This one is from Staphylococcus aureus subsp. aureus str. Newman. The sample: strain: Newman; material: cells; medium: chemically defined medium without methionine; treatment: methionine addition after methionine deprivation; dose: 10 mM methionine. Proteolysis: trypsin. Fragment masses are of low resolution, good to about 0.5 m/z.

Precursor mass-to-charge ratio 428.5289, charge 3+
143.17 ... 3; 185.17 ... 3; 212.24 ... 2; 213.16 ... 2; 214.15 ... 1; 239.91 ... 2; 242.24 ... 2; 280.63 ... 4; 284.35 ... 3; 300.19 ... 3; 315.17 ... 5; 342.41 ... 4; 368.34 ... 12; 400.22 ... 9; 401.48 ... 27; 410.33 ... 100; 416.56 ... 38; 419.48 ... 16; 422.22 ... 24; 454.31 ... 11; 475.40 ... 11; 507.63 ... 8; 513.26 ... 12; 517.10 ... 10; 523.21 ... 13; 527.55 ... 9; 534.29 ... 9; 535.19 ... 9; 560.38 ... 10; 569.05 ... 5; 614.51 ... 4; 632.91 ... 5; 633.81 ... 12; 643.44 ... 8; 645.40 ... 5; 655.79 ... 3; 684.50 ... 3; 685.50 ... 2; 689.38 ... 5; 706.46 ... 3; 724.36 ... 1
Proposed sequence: QTM(+15.99)FAEFEHK
Reliability: 0.99
Could also be: none in contention
Modifications: oxidation on M3
Chemical formula: C57H82N14O18S
Error: -0.3 ppm
Explained intensity: 11%
Backbone bonds with an ion: 5 of 9
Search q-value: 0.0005
Protein match: Oligopeptidase F (NWMN_0870, A0A0H3KBV6)
Residues: 461-470
Protein's organism: Staphylococcus aureus
Neutral mass: 1282.565 Da
Labelled peaks:
ion	m/z
y7^2	454.31
y4	560.38
y8^2	527.55
y5	689.38
y4^2	280.63
y2	284.35
b2-17	213.16
b6	724.36